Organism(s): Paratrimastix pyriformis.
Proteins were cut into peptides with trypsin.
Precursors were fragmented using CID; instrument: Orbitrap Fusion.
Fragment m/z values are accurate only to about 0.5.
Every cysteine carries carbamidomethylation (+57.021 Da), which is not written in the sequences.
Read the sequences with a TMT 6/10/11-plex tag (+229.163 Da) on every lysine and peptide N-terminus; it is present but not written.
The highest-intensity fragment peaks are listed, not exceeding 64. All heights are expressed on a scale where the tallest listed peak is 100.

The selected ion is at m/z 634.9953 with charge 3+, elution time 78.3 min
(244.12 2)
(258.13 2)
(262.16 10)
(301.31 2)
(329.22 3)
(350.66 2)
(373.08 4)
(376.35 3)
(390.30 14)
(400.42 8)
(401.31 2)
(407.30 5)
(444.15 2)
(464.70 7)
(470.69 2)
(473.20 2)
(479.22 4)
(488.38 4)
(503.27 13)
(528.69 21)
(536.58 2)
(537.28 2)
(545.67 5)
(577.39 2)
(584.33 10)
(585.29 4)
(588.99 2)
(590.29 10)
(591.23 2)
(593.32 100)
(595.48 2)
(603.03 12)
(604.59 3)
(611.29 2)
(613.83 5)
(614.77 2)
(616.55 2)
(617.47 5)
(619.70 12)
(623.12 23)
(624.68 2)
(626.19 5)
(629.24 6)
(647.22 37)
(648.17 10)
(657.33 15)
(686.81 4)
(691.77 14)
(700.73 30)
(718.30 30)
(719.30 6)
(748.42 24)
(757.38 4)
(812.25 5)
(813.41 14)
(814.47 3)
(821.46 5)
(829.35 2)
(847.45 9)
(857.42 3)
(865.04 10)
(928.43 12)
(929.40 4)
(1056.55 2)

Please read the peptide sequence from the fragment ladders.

Precursor m/z = 634.9953, charge = 3+, neutral mass = 1901.964 Da.

y fragments, read from the C-terminus, starting with one water and one proton (19.018):
y2 262.16: +243.14 = a gap that fits D + Q, or E + N, or G + W, or R + S (order open)
y3 390.30: +128.14 = Q
y4 503.27: +112.97 = L/I
y5 590.29: +87.02 = S
y6 647.22: +56.93 = G
y7 718.30: +71.08 = A
y8 847.45: +129.15 = E
Taking the last y ion from MH+ leaves 1055.52 = residues not identified by this step

b ladder (N-terminus first), start = proton (1.007):
b1 301.31: +300.30 = A with the terminal +229.16
b2 400.42: +99.11 = V
b 813.41: +412.99 = residues not identified by this step
b 928.43: +115.02 = D
b 1056.55: +128.12 = Q

From these steps alone: AV(412.99 Da)DQEAGSLQ(243.14 Da). L stands for leucine or isoleucine, which have the same mass.

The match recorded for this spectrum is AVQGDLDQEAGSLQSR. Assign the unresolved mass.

QGDL weighs 413.191, for the gap of 412.99.
SR weighs 243.133, for the gap of 243.14.
The peptide's calculated mass is 1901.965 Da.

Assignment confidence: almost certain, 99%
Identified fragments:
- y2-H2O, 244.12
- y2, 262.16
- b1, 301.31
- y3, 390.30
- b2, 400.42
- b2+i, 401.31
- y9²⁺, 488.38
- y4, 503.27
- b8²⁺, 528.69
- y10²⁺, 545.67
- b9-H2O²⁺, 584.33
- y5, 590.29
- y5+i, 591.23
- b9²⁺, 593.32
- y6, 647.22
- y6+i, 648.17
- b11²⁺, 657.33
- b12-H2O²⁺, 691.77
- b12²⁺, 700.73
- y7, 718.30
- y7+i, 719.30
- b13-H2O²⁺, 748.42
- b13²⁺, 757.38
- b6, 813.41
- b6+i, 814.47
- b14²⁺, 821.46
- y8, 847.45
- b15²⁺, 865.04
- b7, 928.43
- b7+i, 929.40
- b8, 1056.55